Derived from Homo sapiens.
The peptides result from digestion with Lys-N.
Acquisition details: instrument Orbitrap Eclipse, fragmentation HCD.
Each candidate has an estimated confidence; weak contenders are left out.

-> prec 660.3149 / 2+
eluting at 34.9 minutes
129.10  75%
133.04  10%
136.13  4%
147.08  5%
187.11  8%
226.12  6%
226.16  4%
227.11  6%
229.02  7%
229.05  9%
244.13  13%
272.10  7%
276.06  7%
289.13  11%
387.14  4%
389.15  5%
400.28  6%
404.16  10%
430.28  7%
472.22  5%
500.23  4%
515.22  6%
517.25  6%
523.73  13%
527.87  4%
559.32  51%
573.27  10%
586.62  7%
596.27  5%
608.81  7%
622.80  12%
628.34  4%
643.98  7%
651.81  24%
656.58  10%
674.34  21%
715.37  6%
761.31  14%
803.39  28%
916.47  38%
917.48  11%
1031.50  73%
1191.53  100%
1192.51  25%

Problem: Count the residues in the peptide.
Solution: It has 11 residues.

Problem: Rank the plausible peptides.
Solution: KC[Carbamidomethyl]DLEDERVVG - 0.99

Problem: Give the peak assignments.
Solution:
mz,ion
430.28,y4
559.32,y5
674.34,y6
803.39,y7
916.47,y8
1031.50,y9
1191.53,y10
596.27,y10(2+)
289.13,b2
404.16,b3
517.25,b4
761.31,b6
523.73,b8(2+)
573.27,b9(2+)
622.80,b10(2+)
272.10,b2-17
515.22,b8-17(2+)
651.81,parent-17(2+)
276.06,internal C[Carbamidomethyl]D
389.15,internal C[Carbamidomethyl]DL
133.04,immonium C(cam)

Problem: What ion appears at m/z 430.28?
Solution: m/z 430.28 is identified as y4, representing the last 4 residues (RVVG), charge 1+.

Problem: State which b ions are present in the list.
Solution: b2, b3, b4, b6, b8, b9 and b10.